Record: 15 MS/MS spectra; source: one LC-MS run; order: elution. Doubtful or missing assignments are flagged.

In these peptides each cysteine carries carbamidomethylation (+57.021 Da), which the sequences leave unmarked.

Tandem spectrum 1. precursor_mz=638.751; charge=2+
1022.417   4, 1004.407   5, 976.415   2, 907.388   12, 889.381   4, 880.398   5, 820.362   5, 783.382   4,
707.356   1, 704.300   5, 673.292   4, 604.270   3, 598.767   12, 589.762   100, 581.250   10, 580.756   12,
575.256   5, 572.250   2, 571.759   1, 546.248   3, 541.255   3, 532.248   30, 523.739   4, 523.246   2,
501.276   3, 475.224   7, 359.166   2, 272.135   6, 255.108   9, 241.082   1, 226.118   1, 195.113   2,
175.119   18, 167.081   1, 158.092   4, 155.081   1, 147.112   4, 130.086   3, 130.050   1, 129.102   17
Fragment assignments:
175.119: y1
475.224: y4
604.270: y5
272.135: b2
359.166: b3
158.092: y1-NH3
673.292: y6-H3PO4
820.362: y7-H3PO4
907.388: y8-H3PO4
532.248: y9-H3PO4²⁺
255.108: b2-NH3
575.256: b5-H3PO4
704.300: b6-H3PO4
1004.407: b9-H3PO4
589.762: prec-H3PO4²⁺
Top candidate: DRSFS(+79.97)ENGER
How sure: near certain, 99%
Modified residues: phosphorylation on S5; Elemental formula: C47H74N17O23P; From protein: mRNA decay activator protein ZFP36L2 (Zfp36l2, P23949)

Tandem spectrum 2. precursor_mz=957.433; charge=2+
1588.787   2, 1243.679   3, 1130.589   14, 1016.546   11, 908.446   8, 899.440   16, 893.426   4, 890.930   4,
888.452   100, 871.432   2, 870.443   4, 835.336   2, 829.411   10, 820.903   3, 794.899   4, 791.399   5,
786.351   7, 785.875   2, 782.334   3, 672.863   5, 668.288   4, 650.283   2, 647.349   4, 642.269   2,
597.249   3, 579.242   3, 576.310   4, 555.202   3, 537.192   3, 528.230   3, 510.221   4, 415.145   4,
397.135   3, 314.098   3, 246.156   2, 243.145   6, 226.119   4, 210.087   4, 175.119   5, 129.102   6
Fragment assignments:
175.119: y1
246.156: y2
576.310: y6
647.349: y7
791.399: y9
888.452: y10
1016.546: y11
1130.589: y12
1243.679: y13
672.863: y14²⁺
1588.787: y16
794.899: y16²⁺
870.443: y10-H2O
871.432: y10-NH3
829.411: y17-H3PO4²⁺
785.875: b17-H3PO4²⁺
908.446: prec-H3PO4²⁺
243.145: int(NK)
Top candidate: ASS(+79.97)EDTLNKPGSASSGVAR
How sure: very likely, 90%
Runners-up: AS(+79.97)SEDTLNKPGSASSGVAR [long shot, 5%]
The doubt is over which residue is modified.
Modified residues: phosphorylation on S3; Elemental formula: C73H125N24O34P; From protein: Cytospin-B (Specc1, Q5SXY1)

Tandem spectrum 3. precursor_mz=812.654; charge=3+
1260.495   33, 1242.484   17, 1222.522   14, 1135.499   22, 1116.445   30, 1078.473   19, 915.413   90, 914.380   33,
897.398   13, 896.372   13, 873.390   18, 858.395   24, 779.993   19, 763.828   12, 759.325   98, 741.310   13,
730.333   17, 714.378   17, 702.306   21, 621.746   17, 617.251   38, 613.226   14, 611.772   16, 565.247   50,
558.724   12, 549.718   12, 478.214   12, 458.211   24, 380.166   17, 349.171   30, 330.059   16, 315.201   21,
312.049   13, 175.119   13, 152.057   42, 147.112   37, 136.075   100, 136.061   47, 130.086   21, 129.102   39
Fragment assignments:
147.112: y1
349.171: y3
478.214: y4
565.247: y5
702.306: y6
759.325: y7
380.166: y7²⁺
858.395: y8
915.413: y9
458.211: y9²⁺
1078.473: y10
1135.499: y11
1222.522: y12
611.772: y12²⁺
617.251: b5
730.333: b6
129.102: y1-H2O
130.086: y1-NH3
741.310: y7-H2O
897.398: y9-H2O
914.380: b8-H3PO4
1116.445: b10-H3PO4
558.724: b10-H3PO4²⁺
1260.495: b12-H3PO4
779.993: prec-H3PO4³⁺
136.075: imm Y
Top candidate: ERDSELS(+79.97)DSDSGYGVGHSESDK
How sure: likely, 65%
Runners-up: ERDSELSDS(+79.97)DSGYGVGHSESDK [long shot, 30%]
The doubt is over which residue is modified.
From protein: E3 ubiquitin-protein ligase UHRF1 (Uhrf1, Q8VDF2)

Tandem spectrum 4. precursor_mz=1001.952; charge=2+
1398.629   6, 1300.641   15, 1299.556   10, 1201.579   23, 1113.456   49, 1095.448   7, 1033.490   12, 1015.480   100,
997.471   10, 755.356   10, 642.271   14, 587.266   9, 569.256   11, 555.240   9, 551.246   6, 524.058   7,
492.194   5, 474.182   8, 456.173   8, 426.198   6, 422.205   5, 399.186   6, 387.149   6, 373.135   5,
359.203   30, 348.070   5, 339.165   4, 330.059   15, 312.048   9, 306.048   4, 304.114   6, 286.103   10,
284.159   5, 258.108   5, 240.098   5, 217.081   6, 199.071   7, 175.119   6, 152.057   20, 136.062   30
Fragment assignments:
175.119: y1
359.203: y3
1113.456: y11
1299.556: y13
1398.629: y14
492.194: b5
1015.480: y11-H3PO4
1095.448: y11-H2O
1201.579: y13-H3PO4
1300.641: y14-H3PO4
258.108: b3-H2O
387.149: b4-H2O
474.182: b5-H2O
587.266: b6-H2O
199.071: int(SE-H2O)
217.081: int(SE)
284.159: int(SVP)
286.103: int(SSE-H2O)
304.114: int(SSE)
Top candidate: TSSESIVSVPASSTSGS(+79.97)PSR
How sure: toss-up, 55%
Runners-up: TSSESIVSVPASS(+79.97)TSGSPSR [long shot, 10%]; TSSESIVSVPASSTS(+79.97)GSPSR [long shot, 10%]; TSSESIVSVPAS(+79.97)STSGSPSR [long shot, 5%]; anything else [long shot, 20%]
The doubt is over which residue is modified.
From protein: Actin-binding LIM protein 2 (Ablim2, Q8BL65)

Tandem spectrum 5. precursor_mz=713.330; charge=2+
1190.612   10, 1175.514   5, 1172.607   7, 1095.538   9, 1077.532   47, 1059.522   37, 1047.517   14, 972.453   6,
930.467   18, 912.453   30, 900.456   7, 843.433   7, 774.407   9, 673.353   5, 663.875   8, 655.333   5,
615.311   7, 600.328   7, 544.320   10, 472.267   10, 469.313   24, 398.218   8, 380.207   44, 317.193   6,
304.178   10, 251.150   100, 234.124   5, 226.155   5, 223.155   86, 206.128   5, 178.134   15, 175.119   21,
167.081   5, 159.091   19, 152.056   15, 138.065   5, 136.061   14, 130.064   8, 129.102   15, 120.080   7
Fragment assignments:
175.119: y1
317.193: y3
544.320: y5
774.407: y7
1175.514: y10
251.150: b2
398.218: b3
843.433: y8-H3PO4
930.467: y9-H3PO4
1077.532: y10-H3PO4
1190.612: y11-H3PO4
380.207: b3-H2O
223.155: a2
120.080: imm F
Top candidate: HLFSS(+79.97)TENLAAR
How sure: very likely, 85%
Runners-up: HLFS(+79.97)STENLAAR [long shot, 10%]
The doubt is over which residue is modified.
Modified residues: phosphorylation on S5; Elemental formula: C58H93N18O22P; From protein: Rab11 family-interacting protein 1 (Rab11fip1, Q9D620)

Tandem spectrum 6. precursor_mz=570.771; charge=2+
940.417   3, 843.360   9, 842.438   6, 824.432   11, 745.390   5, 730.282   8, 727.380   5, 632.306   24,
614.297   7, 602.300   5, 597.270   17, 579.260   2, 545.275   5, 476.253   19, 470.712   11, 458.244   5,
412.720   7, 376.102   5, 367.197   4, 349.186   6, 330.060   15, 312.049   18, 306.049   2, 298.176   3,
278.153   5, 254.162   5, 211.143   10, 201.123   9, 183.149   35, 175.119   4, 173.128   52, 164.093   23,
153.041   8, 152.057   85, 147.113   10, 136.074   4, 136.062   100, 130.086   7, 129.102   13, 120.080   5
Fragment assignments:
147.113: y1
278.153: y2
476.253: y4
730.282: y6
843.360: y7
940.417: y8
470.712: y8²⁺
201.123: b2
298.176: b3
129.102: y1-H2O
130.086: y1-NH3
458.244: y4-H2O
545.275: y5-H3PO4
632.306: y6-H3PO4
745.390: y7-H3PO4
842.438: y8-H3PO4
173.128: a2
Top candidate: SLPLSS(+79.97)PTMK
How sure: very likely, 90%
Runners-up: SLPLS(+79.97)SPTMK [long shot, 5%]
The doubt is over which residue is modified.
Modified residues: phosphorylation on S6; Elemental formula: C46H82N11O18PS; From protein: Ankyrin repeat and KH domain containing 1 (Ankhd1, E9PUR0)

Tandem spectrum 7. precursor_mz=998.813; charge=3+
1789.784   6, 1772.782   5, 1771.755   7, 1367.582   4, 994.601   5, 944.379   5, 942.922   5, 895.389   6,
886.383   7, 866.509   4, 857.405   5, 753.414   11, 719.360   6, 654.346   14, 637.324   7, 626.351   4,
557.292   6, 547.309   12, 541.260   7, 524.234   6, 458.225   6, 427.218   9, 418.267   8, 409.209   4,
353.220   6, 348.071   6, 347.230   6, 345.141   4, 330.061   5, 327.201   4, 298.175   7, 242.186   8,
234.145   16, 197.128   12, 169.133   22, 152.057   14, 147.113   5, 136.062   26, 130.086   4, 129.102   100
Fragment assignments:
147.113: y1
234.145: y2
347.230: y3
418.267: y4
547.309: y5
719.360: y7
944.379: y17²⁺
242.186: b2
994.601: b9
129.102: y1-H2O
130.086: y1-NH3
1367.582: y13-H3PO4
1789.784: y17-H3PO4
895.389: y17-H3PO4²⁺
298.175: int(PVT)
327.201: int(NLV)
345.141: int(TEN)
427.218: int(PVTE)
458.225: int(TENL)
541.260: int(PVTEN)
654.346: int(PVTENL)
Top candidate: IKPVTENLVLPSHTGFCQSS(+79.97)GDEALSK
How sure: toss-up, 45%
Runners-up: IKPVTENLVLPSHTGFCQS(+79.97)SGDEALSK [toss-up, 40%]; anything else [long shot, 15%]
The doubt is over which residue is modified.
From protein: Transcriptional regulator ATRX (Atrx, Q61687)

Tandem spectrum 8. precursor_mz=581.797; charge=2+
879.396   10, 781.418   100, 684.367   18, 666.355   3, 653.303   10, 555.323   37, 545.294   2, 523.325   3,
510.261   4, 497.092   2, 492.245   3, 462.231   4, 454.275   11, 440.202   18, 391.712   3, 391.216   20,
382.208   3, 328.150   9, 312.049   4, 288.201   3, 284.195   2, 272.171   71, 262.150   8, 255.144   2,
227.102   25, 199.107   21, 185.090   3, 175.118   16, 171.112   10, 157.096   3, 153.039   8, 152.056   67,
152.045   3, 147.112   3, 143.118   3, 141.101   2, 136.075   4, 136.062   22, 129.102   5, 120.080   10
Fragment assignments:
175.118: y1
272.171: y2
653.303: y5
879.396: y7
440.202: y7²⁺
171.112: b2
284.195: b3
255.144: y2-NH3
454.275: y4-H3PO4
555.323: y5-H3PO4
684.367: y6-H3PO4
781.418: y7-H3PO4
391.216: y7-H3PO4²⁺
143.118: a2
199.107: int(PE-CO)
227.102: int(PE)
328.150: int(PET)
Top candidate: LGIPETIS(+79.97)PR
How sure: near certain, 98%
Modified residues: phosphorylation on S8; Elemental formula: C48H84N13O18P; From protein: Biorientation of chromosomes in cell division protein 1-like 1 (Bod1l, E9Q6J5)

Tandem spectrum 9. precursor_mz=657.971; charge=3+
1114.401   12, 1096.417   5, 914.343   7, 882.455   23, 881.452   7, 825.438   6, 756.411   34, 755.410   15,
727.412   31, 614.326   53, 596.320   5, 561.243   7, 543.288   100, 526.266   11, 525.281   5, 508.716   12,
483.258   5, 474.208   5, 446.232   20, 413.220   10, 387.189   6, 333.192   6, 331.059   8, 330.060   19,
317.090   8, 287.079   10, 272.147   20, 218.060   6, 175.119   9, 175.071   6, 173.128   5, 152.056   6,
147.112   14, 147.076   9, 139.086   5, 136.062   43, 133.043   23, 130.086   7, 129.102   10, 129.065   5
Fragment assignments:
175.119: y1
446.232: y4
543.288: y5
272.147: y5²⁺
614.326: y6
727.412: y7
914.343: b8
525.281: y5-H2O
526.266: y5-NH3
596.320: y6-H2O
561.243: b5-H3PO4
474.208: b9-H3PO4²⁺
1114.401: b10-H2O
147.076: int(SS-CO)
175.071: int(SS)
Top candidate: S(+79.97)PEHQPSAMSLLAPPSSR
How sure: likely, 80%
Runners-up: SPEHQPS(+79.97)AMSLLAPPSSR [long shot, 10%]
The doubt is over which residue is modified.
From protein: Citron Rho-interacting kinase (Cit, P49025)

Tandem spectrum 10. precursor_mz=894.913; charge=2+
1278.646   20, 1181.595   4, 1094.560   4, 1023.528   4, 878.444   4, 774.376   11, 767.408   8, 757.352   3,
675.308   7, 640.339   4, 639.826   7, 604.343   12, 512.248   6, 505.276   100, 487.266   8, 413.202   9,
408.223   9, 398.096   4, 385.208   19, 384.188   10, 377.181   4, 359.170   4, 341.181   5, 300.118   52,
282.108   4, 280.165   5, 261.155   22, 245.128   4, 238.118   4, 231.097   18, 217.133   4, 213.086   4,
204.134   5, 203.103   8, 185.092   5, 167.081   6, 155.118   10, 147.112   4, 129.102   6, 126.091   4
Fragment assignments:
147.112: y1
204.134: y2
261.155: y3
408.223: y4
505.276: y5
604.343: y6
767.408: y7
1023.528: y9
1094.560: y10
1181.595: y11
1278.646: y12
639.826: y12²⁺
231.097: b2
398.096: b3
129.102: y1-H2O
878.444: y8-NH3
213.086: b2-H2O
300.118: b3-H3PO4
413.202: b4-H3PO4
203.103: a2
167.081: int(PS-H2O)
185.092: int(PS)
217.133: int(PF-CO)
245.128: int(PF)
359.170: int(PFGG)
384.188: int(PSAQ)
512.248: int(PSAQQ)
675.308: int(PSAQQY)
Top candidate: TES(+79.97)LPSAQQYVPFGGK
How sure: near certain, 99%
Modified residues: phosphorylation on S3; Elemental formula: C77H118N19O28P; From protein: Rho guanine nucleotide exchange factor TIAM1 (Tiam1, Q60610)

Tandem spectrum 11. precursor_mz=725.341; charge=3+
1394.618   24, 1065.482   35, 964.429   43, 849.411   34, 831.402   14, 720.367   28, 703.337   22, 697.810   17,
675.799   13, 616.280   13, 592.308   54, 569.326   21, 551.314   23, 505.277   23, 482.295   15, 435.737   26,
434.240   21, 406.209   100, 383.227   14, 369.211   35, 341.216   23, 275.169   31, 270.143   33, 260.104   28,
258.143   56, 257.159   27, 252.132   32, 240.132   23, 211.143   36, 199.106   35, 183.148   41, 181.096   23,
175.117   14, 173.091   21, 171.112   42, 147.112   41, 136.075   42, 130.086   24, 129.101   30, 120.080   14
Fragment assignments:
147.112: y1
275.169: y2
406.209: y3
505.277: y4
592.308: y5
720.367: y6
849.411: y7
964.429: y8
1065.482: y9
211.143: b2
383.227: b4
482.295: b5
569.326: b6
129.101: y1-H2O
130.086: y1-NH3
257.159: y2-H2O
258.143: y2-NH3
703.337: y6-NH3
831.402: y7-H2O
616.280: y11-H3PO4²⁺
1394.618: y12-H3PO4
697.810: y12-H3PO4²⁺
551.314: b6-H2O
183.148: a2
171.112: int(AV)
173.091: int(TA)
181.096: int(PT-H2O)
199.106: int(PT)
252.132: int(PTA-H2O)
260.104: int(MQ)
270.143: int(PTA)
369.211: int(PTAV)
136.075: imm Y
Top candidate: LPTAVSLYS(+79.97)PTDEQSVMQK
How sure: near certain, 99%
Modified residues: phosphorylation on S9; Elemental formula: C91H149N22O35PS; From protein: Protein piccolo (Pclo, Q9QYX7)

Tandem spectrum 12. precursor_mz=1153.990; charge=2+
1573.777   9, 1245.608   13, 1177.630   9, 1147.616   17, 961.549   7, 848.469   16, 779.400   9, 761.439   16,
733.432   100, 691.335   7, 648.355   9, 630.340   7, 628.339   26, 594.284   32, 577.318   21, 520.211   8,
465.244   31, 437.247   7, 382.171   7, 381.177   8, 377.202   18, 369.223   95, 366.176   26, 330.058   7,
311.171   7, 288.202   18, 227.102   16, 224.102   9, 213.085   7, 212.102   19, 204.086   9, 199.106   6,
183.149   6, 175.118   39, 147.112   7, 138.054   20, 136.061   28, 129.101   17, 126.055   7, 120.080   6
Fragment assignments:
147.112: y1
377.202: y3
577.318: y5
648.355: y6
761.439: y7
848.469: y8
961.549: y9
1177.630: y11
1573.777: y15
129.101: y1-H2O
630.340: y6-H2O
224.102: b3-H3PO4
382.171: b5-H3PO4
Top candidate: GS(+79.97)PTGSS(+79.97)PNNASELSLASLTEK
How sure: toss-up, 55%
Runners-up: GSPTGS(+79.97)S(+79.97)PNNASELSLASLTEK [long shot, 20%]; GSPT(+79.97)GSS(+79.97)PNNASELSLASLTEK [long shot, 10%]; GS(+79.97)PTGS(+79.97)SPNNASELSLASLTEK [long shot, 10%]
The doubt is over which residue is modified.
From protein: Cytospin-B (Specc1, Q5SXY1)

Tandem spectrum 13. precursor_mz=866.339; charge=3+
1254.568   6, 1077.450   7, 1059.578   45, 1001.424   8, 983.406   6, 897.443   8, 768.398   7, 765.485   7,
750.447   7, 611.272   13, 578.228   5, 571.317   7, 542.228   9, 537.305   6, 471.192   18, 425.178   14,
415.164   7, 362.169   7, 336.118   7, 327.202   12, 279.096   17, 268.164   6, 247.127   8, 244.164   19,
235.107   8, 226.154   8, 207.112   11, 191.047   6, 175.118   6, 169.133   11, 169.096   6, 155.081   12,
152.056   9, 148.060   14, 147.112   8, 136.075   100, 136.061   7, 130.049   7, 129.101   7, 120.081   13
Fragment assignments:
148.060: y1
247.127: y2
268.164: b3
1077.450: b10
130.049: y1-H2O
983.406: b17-NH3²⁺
415.164: int(PGME)
578.228: int(PGMEY)
120.081: imm F
136.075: imm Y
Top candidate: LPGMEYVDGDFQCHAFDS(+79.97)SNVE
How sure: long shot, 30%
Runners-up: LPGMEYVDGDFQCHAFDSS(+79.97)NVE [long shot, 25%]; anything else [toss-up, 45%]
The doubt is over which residue is modified.

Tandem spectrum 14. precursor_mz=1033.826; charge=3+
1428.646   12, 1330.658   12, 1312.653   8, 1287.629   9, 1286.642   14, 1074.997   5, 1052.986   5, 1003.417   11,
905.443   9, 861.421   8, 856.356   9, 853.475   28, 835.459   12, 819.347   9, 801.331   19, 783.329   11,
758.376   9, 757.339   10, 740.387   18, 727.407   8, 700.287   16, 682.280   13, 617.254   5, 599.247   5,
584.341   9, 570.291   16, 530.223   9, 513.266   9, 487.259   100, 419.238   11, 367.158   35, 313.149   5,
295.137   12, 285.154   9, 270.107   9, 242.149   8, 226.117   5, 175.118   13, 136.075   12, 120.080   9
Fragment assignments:
175.118: y1
487.259: y5
856.356: y8
1003.417: y9
1428.646: y14
513.266: b6
740.387: b8
853.475: b9
570.291: y6-H3PO4
758.376: y8-H3PO4
905.443: y9-H3PO4
1330.658: y14-H3PO4
1074.997: y22-H3PO4²⁺
835.459: b9-H2O
242.149: int(QL)
270.107: int(PGD)
285.154: int(GVQ)
313.149: int(TPGG)
367.158: int(PPGD)
530.223: int(PPGDY)
617.254: int(PPGDYS)
120.080: imm F
136.075: imm Y
Top candidate: VALGDGVQLPPGDYSTTPGGTLFSTT(+79.97)PGGTR
How sure: likely, 75%
Runners-up: VALGDGVQLPPGDYSTTPGGTLFS(+79.97)TTPGGTR [long shot, 10%]; anything else [long shot, 15%]
The doubt is over which residue is modified.
From protein: Eukaryotic translation initiation factor 4E-binding protein 1 (Eif4ebp1, Q60876)

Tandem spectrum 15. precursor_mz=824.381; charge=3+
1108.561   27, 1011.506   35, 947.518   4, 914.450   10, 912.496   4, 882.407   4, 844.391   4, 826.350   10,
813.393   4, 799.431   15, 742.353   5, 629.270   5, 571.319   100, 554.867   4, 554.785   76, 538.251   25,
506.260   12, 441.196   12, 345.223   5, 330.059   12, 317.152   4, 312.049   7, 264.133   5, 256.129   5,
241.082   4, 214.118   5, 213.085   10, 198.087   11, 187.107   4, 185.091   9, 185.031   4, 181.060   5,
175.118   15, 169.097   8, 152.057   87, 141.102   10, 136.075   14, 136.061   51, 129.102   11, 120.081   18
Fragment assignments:
175.118: y1
345.223: y3
571.319: y5
799.431: y7
914.450: y8
1011.506: y9
506.260: y9²⁺
1108.561: y10
554.785: y10²⁺
198.087: b2-H2O
826.350: b8-H2O
141.102: int(PA-CO)
169.097: int(PA)
185.091: int(PD-CO)
213.085: int(PD)
441.196: int(PDLD)
538.251: int(PPDLD)
629.270: int(PPS(+79.97)PGL)
Top candidate: SQPPS(+79.97)PGLIAS(+79.97)PAPPDLDPEAVR
How sure: toss-up, 40%
Runners-up: S(+79.97)QPPSPGLIAS(+79.97)PAPPDLDPEAVR [long shot, 25%]; S(+79.97)QPPS(+79.97)PGLIASPAPPDLDPEAVR [long shot, 20%]
The doubt is over which residue is modified.
From protein: Rootletin (Crocc, Q8CJ40)

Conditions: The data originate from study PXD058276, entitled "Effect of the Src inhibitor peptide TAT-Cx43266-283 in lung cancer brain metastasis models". Organism(s): Mus musculus. Conditions of this sample: extract: phosphopeptides (titanium dioxide enrichment). Cleavage enzyme: trypsin. Instrument = Q Exactive.